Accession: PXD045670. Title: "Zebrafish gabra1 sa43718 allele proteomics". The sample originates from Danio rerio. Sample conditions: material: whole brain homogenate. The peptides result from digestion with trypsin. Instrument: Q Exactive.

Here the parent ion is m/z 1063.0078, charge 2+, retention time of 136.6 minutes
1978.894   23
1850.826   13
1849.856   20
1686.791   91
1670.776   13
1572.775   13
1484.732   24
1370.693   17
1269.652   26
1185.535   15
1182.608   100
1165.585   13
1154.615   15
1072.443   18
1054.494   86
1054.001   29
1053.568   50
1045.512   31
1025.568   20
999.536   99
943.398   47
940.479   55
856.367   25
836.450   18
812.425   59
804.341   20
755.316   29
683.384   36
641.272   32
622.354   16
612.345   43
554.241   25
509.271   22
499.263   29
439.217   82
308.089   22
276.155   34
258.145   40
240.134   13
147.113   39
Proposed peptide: RVNEIAEQLESTNSDYEK (prob. 99%)
Elemental formula: C88H141N25O36
Error: +1.9 ppm
Backbone bonds with an ion: 14 of 17
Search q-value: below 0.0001
Taxon: Danio rerio
Observed mass: 2124.001 Da
Order not fixed by the main ion series: R1-E4
Ions assigned: 147.113 [y1], 276.155 [y2], 439.217 [y3], 554.241 [y4], 641.272 [y5], 755.316 [y6], 856.367 [y7], 943.398 [y8], 1072.443 [y9], 1185.535 [y10], 499.263 [b4], 612.345 [b5], 683.384 [b6], 812.425 [b7], 940.479 [b8], 1053.568 [b9], 1182.608 [b10], 1269.652 [b11], 1370.693 [b12], 1484.732 [b13], 1686.791 [b15], 1849.856 [b16], 1978.894 [b17], 258.145 [y2-H2O], 1165.585 [b10-NH3], 1025.568 [a9], 1154.615 [a10], 1054.001 [p-H2O(2+)], 1054.494 [p-NH3(2+)]